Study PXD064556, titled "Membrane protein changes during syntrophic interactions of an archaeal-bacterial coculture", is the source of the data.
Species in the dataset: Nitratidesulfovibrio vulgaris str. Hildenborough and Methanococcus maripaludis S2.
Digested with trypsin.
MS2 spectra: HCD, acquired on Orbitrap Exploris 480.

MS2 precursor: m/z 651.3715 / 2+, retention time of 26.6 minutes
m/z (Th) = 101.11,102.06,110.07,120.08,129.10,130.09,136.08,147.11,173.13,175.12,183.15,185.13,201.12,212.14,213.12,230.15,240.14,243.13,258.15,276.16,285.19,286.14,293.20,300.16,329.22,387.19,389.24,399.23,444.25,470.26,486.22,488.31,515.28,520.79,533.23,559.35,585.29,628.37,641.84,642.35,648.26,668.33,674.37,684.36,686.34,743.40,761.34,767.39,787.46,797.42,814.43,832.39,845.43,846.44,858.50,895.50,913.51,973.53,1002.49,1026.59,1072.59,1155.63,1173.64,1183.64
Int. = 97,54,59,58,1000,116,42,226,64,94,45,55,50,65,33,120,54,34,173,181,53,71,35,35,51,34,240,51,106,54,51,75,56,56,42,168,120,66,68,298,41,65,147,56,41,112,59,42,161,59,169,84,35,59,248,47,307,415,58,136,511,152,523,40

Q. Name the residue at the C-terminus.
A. Lysine, K.

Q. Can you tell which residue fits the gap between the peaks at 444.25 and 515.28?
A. The residue matching the gap of 71.03 is alanine (A), residue mass 71.04.

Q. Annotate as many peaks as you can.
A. 147.11 = y1, 276.16 = y2, 389.24 = y3, 488.31 = y4, 559.35 = y5, 674.37 = y6, 787.46 = y7, 858.50 = y8, 973.53 = y9, 1072.59 = y10, 1173.64 = y11, 230.15 = b2, 329.22 = b3, 444.25 = b4, 515.28 = b5, 628.37 = b6, 743.40 = b7, 814.43 = b8, 913.51 = b9, 1026.59 = b10, 1155.63 = b11, 129.10 = y1-H2O, 130.09 = y1-NH3, 258.15 = y2-H2O, 212.14 = b2-H2O, 213.12 = b2-NH3, 895.50 = b9-H2O, 101.11 = a1, 173.13 = int(TV-CO), 185.13 = int(AL), 201.12 = int(TV), 243.13 = int(LE), 286.14 = int(VDA), 300.16 = int(DAL), 387.19 = int(TVDA), 399.23 = int(VDAL), 102.06 = E immonium

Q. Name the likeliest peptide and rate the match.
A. {"KTVDALDAVLEK": "99%"}

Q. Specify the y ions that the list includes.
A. y1, y2, y3, y4, y5, y6, y7, y8, y9, y10 and y11.

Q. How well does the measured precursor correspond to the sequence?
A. The theoretical value, m/z 651.3692, yields a relative error of +3.5 ppm.